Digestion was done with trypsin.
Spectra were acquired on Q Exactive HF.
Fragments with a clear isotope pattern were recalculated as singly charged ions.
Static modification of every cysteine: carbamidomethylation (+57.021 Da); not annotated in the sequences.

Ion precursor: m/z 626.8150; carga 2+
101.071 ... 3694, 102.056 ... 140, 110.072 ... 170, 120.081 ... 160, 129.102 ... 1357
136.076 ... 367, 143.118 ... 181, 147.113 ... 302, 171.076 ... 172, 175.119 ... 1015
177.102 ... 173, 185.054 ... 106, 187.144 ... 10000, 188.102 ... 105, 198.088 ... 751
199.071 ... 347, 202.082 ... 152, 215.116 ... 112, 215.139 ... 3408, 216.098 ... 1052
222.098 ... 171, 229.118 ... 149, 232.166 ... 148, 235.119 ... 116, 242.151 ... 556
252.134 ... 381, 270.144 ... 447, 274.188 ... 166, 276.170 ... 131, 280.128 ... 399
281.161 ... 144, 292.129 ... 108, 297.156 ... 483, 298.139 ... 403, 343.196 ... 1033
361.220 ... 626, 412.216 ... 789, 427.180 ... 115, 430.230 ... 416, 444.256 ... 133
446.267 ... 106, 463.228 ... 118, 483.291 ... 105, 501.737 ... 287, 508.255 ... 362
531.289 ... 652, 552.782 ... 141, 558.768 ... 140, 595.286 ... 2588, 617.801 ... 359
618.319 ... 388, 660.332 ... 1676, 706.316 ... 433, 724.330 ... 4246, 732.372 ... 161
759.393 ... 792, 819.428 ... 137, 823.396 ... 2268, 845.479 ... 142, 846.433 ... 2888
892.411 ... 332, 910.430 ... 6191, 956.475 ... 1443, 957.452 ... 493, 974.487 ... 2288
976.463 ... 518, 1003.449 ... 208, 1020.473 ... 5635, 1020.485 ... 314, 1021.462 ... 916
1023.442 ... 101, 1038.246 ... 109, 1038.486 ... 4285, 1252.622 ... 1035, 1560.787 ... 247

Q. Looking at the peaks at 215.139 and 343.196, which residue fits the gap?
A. The spacing of 128.057 matches glutamine (Q), whose residue mass is 128.059.

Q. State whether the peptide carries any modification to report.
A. Reportable modification: yes; oxidation on M8.

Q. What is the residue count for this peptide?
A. The peptide is 11 residues long.

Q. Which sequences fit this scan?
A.
#1 TLQSVESM(ox)SVR, 99%

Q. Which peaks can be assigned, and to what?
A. [(175.119, "y1"), (274.188, "y2"), (361.220, "y3"), (508.255, "y4"), (595.286, "y5"), (724.330, "y6"), (823.396, "y7"), (910.430, "y8"), (1038.486, "y9"), (215.139, "b2"), (343.196, "b3"), (430.230, "b4"), (892.411, "b8"), (444.256, "y4-CH4SO"), (531.289, "y5-CH4SO"), (660.332, "y6-CH4SO"), (706.316, "y6-H2O"), (846.433, "y8-CH4SO"), (974.487, "y9-CH4SO"), (1020.473, "y9-H2O"), (1021.462, "y9-NH3"), (412.216, "b4-H2O"), (187.144, "a2"), (1252.622, "prec"), (188.102, "internal QS-CO"), (198.088, "internal QS-H2O"), (216.098, "internal QS"), (229.118, "internal VE"), (242.151, "internal LQ"), (101.071, "Q immonium"), (102.056, "E immonium")]